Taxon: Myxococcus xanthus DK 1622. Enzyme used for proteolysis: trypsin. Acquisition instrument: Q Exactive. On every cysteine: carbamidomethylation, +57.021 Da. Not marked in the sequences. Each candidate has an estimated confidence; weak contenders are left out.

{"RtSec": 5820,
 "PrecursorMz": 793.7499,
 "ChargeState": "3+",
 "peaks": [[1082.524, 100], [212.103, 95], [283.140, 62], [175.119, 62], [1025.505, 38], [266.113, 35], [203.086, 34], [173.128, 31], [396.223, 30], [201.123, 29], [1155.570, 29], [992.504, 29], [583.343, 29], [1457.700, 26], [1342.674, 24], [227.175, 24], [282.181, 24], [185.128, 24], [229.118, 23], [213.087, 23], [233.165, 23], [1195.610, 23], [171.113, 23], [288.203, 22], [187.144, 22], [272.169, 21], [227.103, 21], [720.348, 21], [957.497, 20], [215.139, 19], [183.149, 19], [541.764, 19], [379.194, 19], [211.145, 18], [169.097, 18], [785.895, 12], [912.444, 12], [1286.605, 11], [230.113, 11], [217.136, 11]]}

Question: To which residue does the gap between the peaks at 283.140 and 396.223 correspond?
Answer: Peak-to-peak difference 113.083; matches leucine or isoleucine (L/I), residue mass 113.084.

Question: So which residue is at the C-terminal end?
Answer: Arginine, written R.

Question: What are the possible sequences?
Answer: NPALASAALLDFIGPAHSSEELR
Certainty: confident

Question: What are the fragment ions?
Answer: internal-PA = 169.097; internal-IG = 171.113; y1 = 175.119; internal-AL = 185.128; internal-LD-CO = 201.123; b2 = 212.103; internal-LL = 227.175; internal-LD = 229.118; internal-ASA = 230.113; b3-NH3 = 266.113; internal-PAL = 282.181; b3 = 283.140; y2 = 288.203; b4-NH3 = 379.194; b4 = 396.223; y10++ = 541.764; y6 = 720.348; y14++ = 785.895; y19++ = 992.504; y9 = 1025.505; y10 = 1082.524; y11 = 1195.610; y12 = 1342.674; y13 = 1457.700

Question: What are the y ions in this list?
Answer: y1, y2, y6, y9, y10, y11, y12, y13, y14 and y19.

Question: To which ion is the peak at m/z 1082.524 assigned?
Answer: mz=1082.524; ion=y10; description=the last 10 residues (GPAHSSEELR), charge 1+